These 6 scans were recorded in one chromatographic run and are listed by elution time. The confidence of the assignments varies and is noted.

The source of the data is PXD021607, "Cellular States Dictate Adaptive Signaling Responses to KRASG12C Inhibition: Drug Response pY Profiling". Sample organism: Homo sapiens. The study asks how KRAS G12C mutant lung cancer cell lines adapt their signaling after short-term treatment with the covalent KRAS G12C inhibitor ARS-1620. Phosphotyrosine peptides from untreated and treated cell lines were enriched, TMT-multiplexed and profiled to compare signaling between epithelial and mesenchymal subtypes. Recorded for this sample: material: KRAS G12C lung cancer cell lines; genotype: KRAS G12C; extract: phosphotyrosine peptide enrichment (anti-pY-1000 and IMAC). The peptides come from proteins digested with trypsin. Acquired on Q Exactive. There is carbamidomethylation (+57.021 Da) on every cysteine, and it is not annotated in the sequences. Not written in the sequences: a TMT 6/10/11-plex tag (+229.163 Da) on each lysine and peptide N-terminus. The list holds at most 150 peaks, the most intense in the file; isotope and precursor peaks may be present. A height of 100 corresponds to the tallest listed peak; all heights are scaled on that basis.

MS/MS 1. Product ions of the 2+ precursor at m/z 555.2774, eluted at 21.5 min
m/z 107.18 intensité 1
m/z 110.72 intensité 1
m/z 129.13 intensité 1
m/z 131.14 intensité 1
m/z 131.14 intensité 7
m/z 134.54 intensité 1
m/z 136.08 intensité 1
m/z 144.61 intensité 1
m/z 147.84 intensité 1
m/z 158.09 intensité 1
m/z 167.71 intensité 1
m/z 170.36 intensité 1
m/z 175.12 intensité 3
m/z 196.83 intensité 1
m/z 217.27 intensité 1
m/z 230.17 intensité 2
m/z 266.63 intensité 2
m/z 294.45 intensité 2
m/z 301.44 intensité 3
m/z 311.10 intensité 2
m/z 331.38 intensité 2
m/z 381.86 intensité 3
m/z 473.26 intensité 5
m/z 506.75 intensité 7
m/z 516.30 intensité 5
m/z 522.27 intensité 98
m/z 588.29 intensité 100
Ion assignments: 588.29: b3 | 522.27: y4 | 131.14: tag reporter | 473.26: b2 | 175.12: y1 | 230.17: cleaved tag | 136.08: imm Y | 158.09: y1-NH3 | 129.13: tag reporter | 131.14: tag reporter
ID: QDDPSYR - 45%; another sequence or form - 55%

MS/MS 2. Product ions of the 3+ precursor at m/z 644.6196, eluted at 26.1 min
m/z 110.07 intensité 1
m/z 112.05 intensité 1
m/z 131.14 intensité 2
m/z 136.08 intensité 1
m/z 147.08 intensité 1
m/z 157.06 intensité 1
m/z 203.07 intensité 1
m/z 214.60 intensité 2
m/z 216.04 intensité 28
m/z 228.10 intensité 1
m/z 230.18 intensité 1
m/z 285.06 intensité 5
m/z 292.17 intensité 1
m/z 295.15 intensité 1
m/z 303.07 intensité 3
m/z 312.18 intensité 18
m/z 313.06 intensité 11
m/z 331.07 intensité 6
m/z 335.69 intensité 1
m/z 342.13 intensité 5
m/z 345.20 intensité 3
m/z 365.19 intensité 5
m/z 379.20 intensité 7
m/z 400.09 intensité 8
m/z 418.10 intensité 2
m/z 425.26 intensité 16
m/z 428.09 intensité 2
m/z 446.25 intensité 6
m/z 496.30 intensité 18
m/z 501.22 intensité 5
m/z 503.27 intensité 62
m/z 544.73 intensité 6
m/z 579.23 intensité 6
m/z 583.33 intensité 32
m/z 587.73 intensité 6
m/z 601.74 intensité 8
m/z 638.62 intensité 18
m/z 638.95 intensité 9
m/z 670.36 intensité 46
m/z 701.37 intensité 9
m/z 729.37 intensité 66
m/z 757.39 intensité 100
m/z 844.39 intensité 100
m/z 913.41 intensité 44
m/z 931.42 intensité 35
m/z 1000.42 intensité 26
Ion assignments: none
ID: no confident match

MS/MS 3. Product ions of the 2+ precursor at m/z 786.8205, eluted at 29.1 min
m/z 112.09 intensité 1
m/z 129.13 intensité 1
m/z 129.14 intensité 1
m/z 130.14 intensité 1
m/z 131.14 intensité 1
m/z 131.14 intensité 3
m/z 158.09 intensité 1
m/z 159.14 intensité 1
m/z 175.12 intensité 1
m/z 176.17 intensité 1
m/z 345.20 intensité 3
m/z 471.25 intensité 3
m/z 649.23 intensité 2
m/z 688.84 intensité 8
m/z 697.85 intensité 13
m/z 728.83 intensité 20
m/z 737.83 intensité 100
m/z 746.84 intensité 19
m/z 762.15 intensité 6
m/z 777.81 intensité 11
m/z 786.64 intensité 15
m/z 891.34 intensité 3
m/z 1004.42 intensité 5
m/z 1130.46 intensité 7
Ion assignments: 737.83: precursor-H3PO4(2+) | 777.81: precursor-H2O(2+) | 1130.46: y10-H3PO4 | 1004.42: y8 | 131.14: tag reporter | 345.20: b1 | 471.25: b3-H3PO4 | 891.34: y7 | 649.23: y5 | 131.14: tag reporter | 175.12: y1 | 129.13: tag reporter | 129.14: tag reporter | 130.14: tag reporter | 158.09: y1-NH3 | 112.09: imm R-NH3
ID: DGS[+79.9663]LNQSSGY[+79.9663]R - 70%; another sequence or form - 30%

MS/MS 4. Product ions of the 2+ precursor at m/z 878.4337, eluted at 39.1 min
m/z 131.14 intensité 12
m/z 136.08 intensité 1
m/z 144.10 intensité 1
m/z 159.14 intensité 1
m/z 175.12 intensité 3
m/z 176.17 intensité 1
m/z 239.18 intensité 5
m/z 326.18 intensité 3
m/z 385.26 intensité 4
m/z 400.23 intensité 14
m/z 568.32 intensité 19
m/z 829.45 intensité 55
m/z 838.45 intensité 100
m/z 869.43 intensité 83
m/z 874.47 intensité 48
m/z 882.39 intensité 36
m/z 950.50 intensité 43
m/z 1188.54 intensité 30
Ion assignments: 869.43: precursor-H2O(2+) | 829.45: precursor-H3PO4(2+) | 874.47: b6 | 882.39: y8 | 1188.54: b8 | 568.32: y6 | 400.23: y4 | 131.14: tag reporter | 175.12: y1 | 326.18: y3-NH3 | 136.08: imm Y
ID: TLSEVDY[+79.9663]APAGPAR - 90%
Elemental formula: C71[13C]4H120N18[15N]O27P
Calculated mass: 1754.8443 Da
Error: +4.9 ppm
Residues the ladder does not order: T1-D6, Y7-A8, P9-A10, G11-A13

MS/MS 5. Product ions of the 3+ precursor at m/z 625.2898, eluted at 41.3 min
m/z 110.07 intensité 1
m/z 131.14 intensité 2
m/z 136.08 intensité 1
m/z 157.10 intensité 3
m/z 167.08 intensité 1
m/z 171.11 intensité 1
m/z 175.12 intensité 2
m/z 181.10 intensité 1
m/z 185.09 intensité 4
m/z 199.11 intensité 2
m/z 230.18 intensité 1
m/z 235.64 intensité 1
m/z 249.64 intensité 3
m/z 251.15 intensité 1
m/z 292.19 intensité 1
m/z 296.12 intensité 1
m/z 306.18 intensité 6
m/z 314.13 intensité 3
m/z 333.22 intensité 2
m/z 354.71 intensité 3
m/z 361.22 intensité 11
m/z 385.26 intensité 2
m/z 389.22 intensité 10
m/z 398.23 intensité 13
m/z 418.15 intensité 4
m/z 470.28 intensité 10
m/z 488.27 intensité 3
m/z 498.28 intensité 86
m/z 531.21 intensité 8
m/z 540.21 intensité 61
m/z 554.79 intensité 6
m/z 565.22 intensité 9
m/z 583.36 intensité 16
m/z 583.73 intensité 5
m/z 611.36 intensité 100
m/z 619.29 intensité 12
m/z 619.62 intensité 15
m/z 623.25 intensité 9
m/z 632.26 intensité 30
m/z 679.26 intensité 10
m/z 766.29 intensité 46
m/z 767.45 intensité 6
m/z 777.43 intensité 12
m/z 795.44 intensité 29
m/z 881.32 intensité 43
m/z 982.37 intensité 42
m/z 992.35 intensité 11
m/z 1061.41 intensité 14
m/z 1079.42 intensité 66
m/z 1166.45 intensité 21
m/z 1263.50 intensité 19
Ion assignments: 611.36: b3 | 498.28: b2 | 1079.42: y8 | 540.21: y8(2+) | 766.29: y5 | 881.32: y6 | 982.37: y7 | 632.26: y10(2+) | 795.44: b5 | 1166.45: y9 | 1263.50: y10 | 583.36: a3 | 619.62: precursor-H2O(3+) M+1 | 1061.41: y8-H2O | 398.23: b5(2+) | 777.43: b5-H2O | 619.29: precursor-H2O(3+) | 679.26: y4 | 389.22: b5-H2O(2+) | 623.25: y10-H2O(2+) | 565.22: y3 | 531.21: y8-H2O(2+) | 306.18: b3(2+) | 767.45: a5 | 554.79: b8(2+) | 583.73: y9(2+) | 418.15: y2 | 185.09: int(PS) | 354.71: b4(2+) | 249.64: b2(2+) | 488.27: b7-H2O(2+) | 157.10: int(PS-CO) | 314.13: int(PTD) | 131.14: tag reporter | 199.11: int(PT) | 175.12: y1 | 167.08: int(PS-H2O) | 171.11: int(PT-CO) | 296.12: int(PTD-H2O) | 251.15: int(HL) | 110.07: imm H | 181.10: int(PT-H2O) | 136.08: imm Y
ID: MHLPSPTDSNFY[+79.9663]R - 99%
Elemental formula: C77[13C]4H122N20[15N]O26PS
Calculated mass: 1872.8433 Da
Error: +2.3 ppm
Residues the ladder does not order: M1-H2

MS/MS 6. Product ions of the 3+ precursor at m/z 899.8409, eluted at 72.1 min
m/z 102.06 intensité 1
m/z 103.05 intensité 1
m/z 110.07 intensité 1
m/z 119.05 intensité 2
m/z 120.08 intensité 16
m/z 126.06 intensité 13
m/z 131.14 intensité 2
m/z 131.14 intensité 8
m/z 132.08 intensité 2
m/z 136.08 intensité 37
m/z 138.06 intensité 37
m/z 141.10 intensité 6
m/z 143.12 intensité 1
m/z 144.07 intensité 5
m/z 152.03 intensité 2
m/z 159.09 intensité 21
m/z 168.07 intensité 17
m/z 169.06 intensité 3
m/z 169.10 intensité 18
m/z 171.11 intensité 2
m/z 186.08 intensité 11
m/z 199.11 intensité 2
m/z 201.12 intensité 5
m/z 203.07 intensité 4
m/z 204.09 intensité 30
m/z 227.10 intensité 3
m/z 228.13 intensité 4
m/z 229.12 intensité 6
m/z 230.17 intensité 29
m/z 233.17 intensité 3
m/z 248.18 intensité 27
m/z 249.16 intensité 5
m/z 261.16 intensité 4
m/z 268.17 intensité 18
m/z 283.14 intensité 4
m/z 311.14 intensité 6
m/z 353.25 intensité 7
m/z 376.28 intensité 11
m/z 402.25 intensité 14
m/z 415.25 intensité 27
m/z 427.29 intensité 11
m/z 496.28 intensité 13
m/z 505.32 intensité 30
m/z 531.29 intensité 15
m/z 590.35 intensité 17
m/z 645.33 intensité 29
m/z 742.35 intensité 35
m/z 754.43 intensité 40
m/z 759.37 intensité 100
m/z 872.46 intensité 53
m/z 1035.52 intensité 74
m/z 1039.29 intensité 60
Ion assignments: none
ID: unidentified